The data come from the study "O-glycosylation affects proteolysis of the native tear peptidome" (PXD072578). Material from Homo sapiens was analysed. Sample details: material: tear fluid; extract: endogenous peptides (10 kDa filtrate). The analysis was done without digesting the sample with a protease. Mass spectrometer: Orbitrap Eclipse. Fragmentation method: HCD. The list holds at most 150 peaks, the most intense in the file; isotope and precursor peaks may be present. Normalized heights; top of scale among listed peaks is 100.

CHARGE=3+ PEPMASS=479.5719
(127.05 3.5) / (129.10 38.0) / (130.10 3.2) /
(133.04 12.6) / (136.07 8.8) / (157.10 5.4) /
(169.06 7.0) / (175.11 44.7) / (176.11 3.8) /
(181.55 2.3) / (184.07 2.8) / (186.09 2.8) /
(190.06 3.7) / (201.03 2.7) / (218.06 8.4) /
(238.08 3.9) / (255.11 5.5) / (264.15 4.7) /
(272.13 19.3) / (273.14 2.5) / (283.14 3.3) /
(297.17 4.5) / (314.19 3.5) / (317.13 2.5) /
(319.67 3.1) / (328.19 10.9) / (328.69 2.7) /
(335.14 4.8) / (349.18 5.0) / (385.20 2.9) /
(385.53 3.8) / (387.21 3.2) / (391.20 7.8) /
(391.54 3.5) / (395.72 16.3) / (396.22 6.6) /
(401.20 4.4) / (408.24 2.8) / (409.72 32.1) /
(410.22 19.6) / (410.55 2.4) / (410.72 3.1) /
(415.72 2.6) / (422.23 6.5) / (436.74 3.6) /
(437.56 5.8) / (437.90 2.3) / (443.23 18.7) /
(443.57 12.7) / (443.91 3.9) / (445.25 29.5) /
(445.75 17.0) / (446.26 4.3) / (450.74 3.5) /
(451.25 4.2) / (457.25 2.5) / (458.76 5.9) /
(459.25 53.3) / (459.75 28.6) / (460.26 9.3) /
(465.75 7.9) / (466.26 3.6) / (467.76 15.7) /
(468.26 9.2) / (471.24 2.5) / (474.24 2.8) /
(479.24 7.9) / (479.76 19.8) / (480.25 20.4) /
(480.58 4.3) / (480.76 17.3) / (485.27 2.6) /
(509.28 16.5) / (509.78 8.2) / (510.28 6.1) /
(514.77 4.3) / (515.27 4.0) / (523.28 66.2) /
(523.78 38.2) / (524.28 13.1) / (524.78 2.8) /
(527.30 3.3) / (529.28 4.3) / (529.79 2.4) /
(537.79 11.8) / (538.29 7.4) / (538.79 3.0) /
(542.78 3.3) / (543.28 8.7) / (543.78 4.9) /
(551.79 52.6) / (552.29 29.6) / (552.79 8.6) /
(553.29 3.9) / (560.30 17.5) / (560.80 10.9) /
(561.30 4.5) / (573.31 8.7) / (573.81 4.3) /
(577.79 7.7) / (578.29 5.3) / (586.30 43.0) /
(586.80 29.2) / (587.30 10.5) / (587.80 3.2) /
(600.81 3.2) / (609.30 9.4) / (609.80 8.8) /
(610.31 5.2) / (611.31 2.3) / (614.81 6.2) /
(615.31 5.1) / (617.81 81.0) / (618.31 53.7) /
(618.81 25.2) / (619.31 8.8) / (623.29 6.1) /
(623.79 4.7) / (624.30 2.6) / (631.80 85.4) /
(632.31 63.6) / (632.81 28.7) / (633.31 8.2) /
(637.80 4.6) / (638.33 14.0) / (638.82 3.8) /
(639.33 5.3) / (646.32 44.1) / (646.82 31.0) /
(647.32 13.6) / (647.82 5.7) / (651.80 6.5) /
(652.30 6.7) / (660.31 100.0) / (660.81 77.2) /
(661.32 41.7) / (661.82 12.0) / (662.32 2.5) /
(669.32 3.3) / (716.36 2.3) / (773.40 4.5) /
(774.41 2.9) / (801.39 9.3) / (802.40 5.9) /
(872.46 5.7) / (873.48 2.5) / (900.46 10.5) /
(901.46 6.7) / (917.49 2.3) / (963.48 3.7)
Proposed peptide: RDVRQYVQGC[+57.0215]GV
Probability correct: 99%
PTMs: carbamidomethylation on C10
Chemical formula: C59H97N21O19S
Mass error: -3.6 ppm
Matched intensity: 52%
Backbone bonds with an ion: 9 of 11
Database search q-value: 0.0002
Protein's organism: Homo sapiens
Measured neutral mass: 1435.694 Da
Stretches of unproven order: R1-D2, V3-R4
Assignments:
y2	175.11
y3	335.14
b2	272.13
b4^2+	264.15
b5^2+	328.19
b6^2+	409.72
b7	917.49
b7^2+	459.25
b8^2+	523.28
b9^2+	551.79
b10^2+	631.80
b11^2+	660.31
y2-18	157.10
y3-18	317.13
b2-17	255.11
b5-17^2+	319.67
b6-17	801.39
b6-17^2+	401.20
b7-17	900.46
b7-17^2+	450.74
b8-17^2+	514.77
b9-18^2+	542.78
b9-17^2+	543.28
b10-17^2+	623.29
b11-17^2+	651.80
internal QG	186.09
internal GC[+57.0215]-28	190.06
internal GC[+57.0215]	218.06
immonium C(cam)	133.04
immonium Y	136.07
y2 isotope	176.11
b2 isotope	273.14
b5^2+ isotope	328.69
b6^2+ isotope	410.22
b6^2+ 2nd isotope	410.72
b7^2+ isotope	459.75
b7^2+ 2nd isotope	460.26
b8-17^2+ isotope	515.27
b8^2+ isotope	523.78
b8^2+ 2nd isotope	524.28
b8^2+ 3rd isotope	524.78
b9-17^2+ isotope	543.78
b9^2+ isotope	552.29
b9^2+ 2nd isotope	552.79
b9^2+ 3rd isotope	553.29
b10-17^2+ isotope	623.79
b10-17^2+ 2nd isotope	624.30
b10^2+ isotope	632.31
b10^2+ 2nd isotope	632.81
b10^2+ 3rd isotope	633.31
b11-17^2+ isotope	652.30
b11^2+ isotope	660.81
b11^2+ 2nd isotope	661.32
b11^2+ 3rd isotope	661.82
b6-17 isotope	802.40
b7-17 isotope	901.46